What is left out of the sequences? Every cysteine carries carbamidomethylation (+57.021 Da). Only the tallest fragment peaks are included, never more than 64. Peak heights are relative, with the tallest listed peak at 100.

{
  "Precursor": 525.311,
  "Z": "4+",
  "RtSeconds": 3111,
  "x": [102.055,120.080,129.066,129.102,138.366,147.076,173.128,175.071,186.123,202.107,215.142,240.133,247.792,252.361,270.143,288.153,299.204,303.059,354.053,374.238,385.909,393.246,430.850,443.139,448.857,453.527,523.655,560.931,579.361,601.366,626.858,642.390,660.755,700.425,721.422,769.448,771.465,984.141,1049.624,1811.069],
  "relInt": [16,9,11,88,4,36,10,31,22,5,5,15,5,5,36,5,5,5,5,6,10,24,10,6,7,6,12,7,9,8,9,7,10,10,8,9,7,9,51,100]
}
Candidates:
* SSLLEKGLDGAKKAVGGLGKLG, 0.90
Mods: none
Molecular formula: C92H164N26O29
Share of listed intensity explained: 51%
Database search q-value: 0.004
From protein: Dermcidin (DCD, P81605)
Protein's organism: Homo sapiens
Residues whose order the peaks leave open: L4-E5, K6-D9, G10-K13, G16-L18, G19-G22
Ions assigned:
m/z 1811.069: y19
m/z 270.143: b3-H2O
m/z 147.076: a2
m/z 175.071: b2
m/z 186.123: int KG
m/z 102.055: E immonium
m/z 523.655: y17 3+
m/z 129.066: int GA
m/z 385.909: y13 3+
m/z 700.425: y8
m/z 626.858: y14-H2O 2+
m/z 601.366: y7
m/z 771.465: y9
m/z 374.238: y4
m/z 288.153: b3
m/z 299.204: y3-H2O

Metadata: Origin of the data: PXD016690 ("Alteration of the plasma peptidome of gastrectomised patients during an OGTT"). Sampled organism(s): Homo sapiens. Sample details: material: blood plasma; extract: acetonitrile precipitation and HLB solid-phase extraction (peptides). No enzymatic digestion preceded the measurement of these peptides. Instrument = Q Exactive.